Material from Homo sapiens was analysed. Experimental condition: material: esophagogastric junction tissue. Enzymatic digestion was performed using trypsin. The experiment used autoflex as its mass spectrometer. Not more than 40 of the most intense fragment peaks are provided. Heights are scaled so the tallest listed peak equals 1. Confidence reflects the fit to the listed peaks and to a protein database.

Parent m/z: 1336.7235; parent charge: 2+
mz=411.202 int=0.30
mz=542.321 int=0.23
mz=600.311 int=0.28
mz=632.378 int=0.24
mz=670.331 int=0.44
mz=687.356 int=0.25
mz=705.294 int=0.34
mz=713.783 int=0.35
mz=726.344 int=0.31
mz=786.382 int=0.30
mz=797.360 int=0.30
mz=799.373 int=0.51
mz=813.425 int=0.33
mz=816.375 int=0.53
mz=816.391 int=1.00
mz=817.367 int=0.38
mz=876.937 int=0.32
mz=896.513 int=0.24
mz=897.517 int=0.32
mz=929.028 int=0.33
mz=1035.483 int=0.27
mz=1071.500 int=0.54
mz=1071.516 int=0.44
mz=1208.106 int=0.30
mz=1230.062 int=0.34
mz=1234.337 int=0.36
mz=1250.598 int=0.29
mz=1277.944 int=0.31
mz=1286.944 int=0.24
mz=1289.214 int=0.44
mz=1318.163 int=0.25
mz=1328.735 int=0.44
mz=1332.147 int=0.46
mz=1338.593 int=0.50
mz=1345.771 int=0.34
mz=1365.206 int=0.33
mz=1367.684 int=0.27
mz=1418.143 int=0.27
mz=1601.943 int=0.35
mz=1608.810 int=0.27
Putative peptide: TQLWASEPGTPPLPTSLPSQNPILK
ID confidence: tentative
Measured neutral mass: 2671.432 Da
Peak annotations: {"600.31": "b5", "670.33": "b6-NH3", "687.36": "b6", "799.37": "b7-NH3", "816.39": "b7", "896.51": "y8", "929.03": "y18++", "1071.52": "b10", "1601.94": "y15"}